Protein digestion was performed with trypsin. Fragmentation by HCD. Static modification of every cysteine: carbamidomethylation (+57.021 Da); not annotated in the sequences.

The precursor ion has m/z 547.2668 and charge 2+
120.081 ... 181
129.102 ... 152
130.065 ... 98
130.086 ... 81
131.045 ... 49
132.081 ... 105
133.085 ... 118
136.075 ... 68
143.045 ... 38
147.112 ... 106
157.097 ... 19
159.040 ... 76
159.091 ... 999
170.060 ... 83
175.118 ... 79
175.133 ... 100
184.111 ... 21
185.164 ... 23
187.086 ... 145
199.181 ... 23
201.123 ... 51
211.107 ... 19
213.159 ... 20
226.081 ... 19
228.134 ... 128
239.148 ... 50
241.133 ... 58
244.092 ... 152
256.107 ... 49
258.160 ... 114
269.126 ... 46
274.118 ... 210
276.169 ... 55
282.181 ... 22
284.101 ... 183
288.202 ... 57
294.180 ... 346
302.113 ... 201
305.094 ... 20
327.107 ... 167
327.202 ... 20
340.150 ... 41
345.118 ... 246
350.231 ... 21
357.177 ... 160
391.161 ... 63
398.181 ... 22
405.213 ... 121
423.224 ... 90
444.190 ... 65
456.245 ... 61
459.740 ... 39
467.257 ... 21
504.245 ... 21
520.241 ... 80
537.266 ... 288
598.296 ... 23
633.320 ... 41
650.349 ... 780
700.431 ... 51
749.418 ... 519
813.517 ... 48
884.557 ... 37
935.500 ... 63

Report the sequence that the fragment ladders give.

The neutral mass of the precursor (m/z 547.2668, 2+) is 1092.519 Da.

From the C-terminus, the y series, with water plus one proton (19.018) as its origin:
y1 147.112: +128.094 = K
y2 294.180: +147.068 = F
y3 423.224: +129.044 = E
y4 537.266: +114.042 = N
y5 650.349: +113.083 = L/I
y6 749.418: +99.069 = V
y7 935.500: +186.082 = W
End of the y ladder to MH+: 158.03 = D with the terminal +43.01

b series, reading in from the N-terminus, initial value a proton (1.007):
b1 159.040: +158.033 = D with the terminal +43.01
b2 345.118: +186.078 = W
b3 444.190: +99.072 = V

matched_peptide = [Carbamyl]-DWVLNEFK; calculated_mass = 1092.524 Da. The masses do not tell L from I, so that choice is not read from the ladders.

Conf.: 99%
Annotated peaks: 147.112 = y1 | 294.180 = y2 | 423.224 = y3 | 537.266 = y4 | 650.349 = y5 | 749.418 = y6 | 935.500 = y7 | 159.040 = b1 | 345.118 = b2 | 444.190 = b3 | 129.102 = y1-H2O | 130.086 = y1-NH3 | 276.169 = y2-H2O | 405.213 = y3-H2O | 520.241 = y4-NH3 | 633.320 = y5-NH3 | 459.740 = y7-NH3^2+ | 327.107 = b2-H2O | 131.045 = a1 | 185.164 = int VL-CO | 213.159 = int VL | 226.081 = int NE-H2O | 228.134 = int LN | 244.092 = int NE | 327.202 = int VLN | 357.177 = int LNE | 391.161 = int NEF | 456.245 = int VLNE | 504.245 = int LNEF | 120.081 = imm F | 159.091 = imm W